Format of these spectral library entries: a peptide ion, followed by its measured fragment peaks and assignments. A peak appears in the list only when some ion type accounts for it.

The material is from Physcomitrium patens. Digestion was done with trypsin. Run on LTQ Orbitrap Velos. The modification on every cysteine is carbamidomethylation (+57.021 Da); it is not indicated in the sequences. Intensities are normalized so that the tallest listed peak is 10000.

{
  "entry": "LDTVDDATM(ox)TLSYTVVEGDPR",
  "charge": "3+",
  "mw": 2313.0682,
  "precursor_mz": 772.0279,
  "productMz": [175.118,201.122,223.107,229.117,251.102,255.144,272.170,286.138,302.097,312.153,330.164,401.165,411.221,444.215,544.259,573.259,641.279,672.327,730.317,813.359,831.377,872.444,960.393,1035.510,1061.438,1079.442,1104.526,1122.536,1261.544],
  "int": [213,281,185,436,100,194,8096,120,136,398,568,219,288,629,333,2180,275,7837,623,1267,1037,5605,493,3276,4404,1927,1223,10000,2695],
  "assignment": ["y1","a2","int. SY-CO","b2","int. SY","y2-NH3","y2","int. VEG","int. DDA","b3-H2O","b3","int. VDDA","b4-H2O","y4","b5","y5","b6-H2O","y6","b7","b8-H2O","b8","y8","b9-H2O","y9","b10-H2O","b10","y10-H2O","y10","b12-H2O"]
}
Confidence: 0.99

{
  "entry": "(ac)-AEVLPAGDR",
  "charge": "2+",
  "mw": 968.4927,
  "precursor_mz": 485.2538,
  "productMz": [175.119,243.098,258.132,314.171,342.166,347.167,418.206,498.234,515.257,628.342,727.410],
  "int": [378,1475,465,451,1381,135,331,593,10000,4866,2384],
  "assignment": ["y1","b2","y5++","a3","b3","y3","y4","y5-NH3","y5","y6","y7"]
}
Confidence: 0.99

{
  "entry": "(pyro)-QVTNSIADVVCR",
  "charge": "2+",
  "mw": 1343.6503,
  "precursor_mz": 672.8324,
  "productMz": [175.119,216.098,312.155,318.123,335.149,426.198,434.216,495.219,513.230,533.285,608.298,648.312,697.352,719.350,832.432,901.458,911.442,1010.517,1033.502],
  "int": [242,243,262,239,432,248,718,1799,1211,1750,1040,2671,356,10000,3562,487,803,403,1515],
  "assignment": ["y1","int. TN","b3","y2-NH3","y2","b4","y3","b5-H2O","b5","y4","b6-H2O","y5","b7","y6","y7","y8-H2O","b9","b10","y9"]
}
Confidence: 0.99